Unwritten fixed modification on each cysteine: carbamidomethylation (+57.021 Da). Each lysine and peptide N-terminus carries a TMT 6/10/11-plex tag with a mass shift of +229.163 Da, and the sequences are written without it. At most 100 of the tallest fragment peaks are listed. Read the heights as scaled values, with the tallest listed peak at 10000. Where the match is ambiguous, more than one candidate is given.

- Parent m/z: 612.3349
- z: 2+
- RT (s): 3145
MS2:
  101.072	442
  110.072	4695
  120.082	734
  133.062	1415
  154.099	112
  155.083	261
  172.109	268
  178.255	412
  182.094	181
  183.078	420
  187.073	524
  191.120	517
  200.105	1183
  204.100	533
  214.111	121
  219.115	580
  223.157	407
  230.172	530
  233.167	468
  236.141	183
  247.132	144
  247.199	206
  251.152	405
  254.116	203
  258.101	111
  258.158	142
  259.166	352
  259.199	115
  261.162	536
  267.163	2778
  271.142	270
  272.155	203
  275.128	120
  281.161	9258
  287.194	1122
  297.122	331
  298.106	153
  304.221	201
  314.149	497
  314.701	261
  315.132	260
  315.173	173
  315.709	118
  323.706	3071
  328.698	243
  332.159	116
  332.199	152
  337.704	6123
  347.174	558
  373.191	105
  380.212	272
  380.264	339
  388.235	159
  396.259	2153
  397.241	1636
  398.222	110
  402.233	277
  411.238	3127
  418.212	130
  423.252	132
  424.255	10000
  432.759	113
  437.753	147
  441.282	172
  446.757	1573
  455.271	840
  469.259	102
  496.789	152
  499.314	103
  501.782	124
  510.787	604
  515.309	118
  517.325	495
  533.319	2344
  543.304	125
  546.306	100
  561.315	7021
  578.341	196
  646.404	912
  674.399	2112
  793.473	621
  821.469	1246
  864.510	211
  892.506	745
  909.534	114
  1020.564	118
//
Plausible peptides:
1. GHHLFAQAN (99%)
Mods: only the fixed ones
Error: +11.6 ppm
Bond coverage: 8 of 8
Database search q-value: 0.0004
Source protein: Fatty acid biosynthesis transcriptional regulator (Dhaf_3822, B8FRS8)
Residues: 107-115
Taxon: Desulfitobacterium hafniense
Neutral mass: 1222.655 Da
Cleavage: one end was not made by the enzyme
Order taken from the database: none
Annotated peaks: {"y1": 133.062, "y2": 204.100, "y3": 332.159, "b1": 287.194, "b2": 424.255, "b3": 561.315, "b4": 674.399, "b4++": 337.704, "b5": 821.469, "b5++": 411.238, "b6": 892.506, "b6++": 446.757, "b7": 1020.564, "b7++": 510.787, "b8++": 546.306, "y2-NH3": 187.073, "y3-H2O": 314.149, "y3-NH3": 315.132, "b3-H2O": 543.304, "b4-H2O++": 328.698, "b5-H2O++": 402.233, "b6-H2O++": 437.753, "b7-H2O++": 501.782, "a1": 259.199, "a2": 396.259, "a3": 533.319, "a4": 646.404, "a5": 793.473, "a6": 864.510, "internal AQ-CO": 172.109, "internal FA-CO": 191.120, "internal AQ": 200.105, "internal FA": 219.115, "internal HL-CO": 223.157, "internal LF-CO": 233.167, "internal HH-CO": 247.132, "internal HL": 251.152, "internal LF": 261.162, "internal AQA": 271.142, "internal HH": 275.128, "internal LFA": 332.199, "internal FAQ": 347.174, "internal HLF": 398.222, "internal FAQA": 418.212, "internal HLFA": 469.259, "imm(Q)": 101.072, "imm(H)": 110.072, "imm(F)": 120.082, "whole tag": 230.172}

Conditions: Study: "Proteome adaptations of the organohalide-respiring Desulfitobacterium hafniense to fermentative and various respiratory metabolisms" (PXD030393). The sample was prepared from Desulfitobacterium hafniense DCB-2. Enzyme: trypsin. Setup: Orbitrap Fusion Lumos, HCD.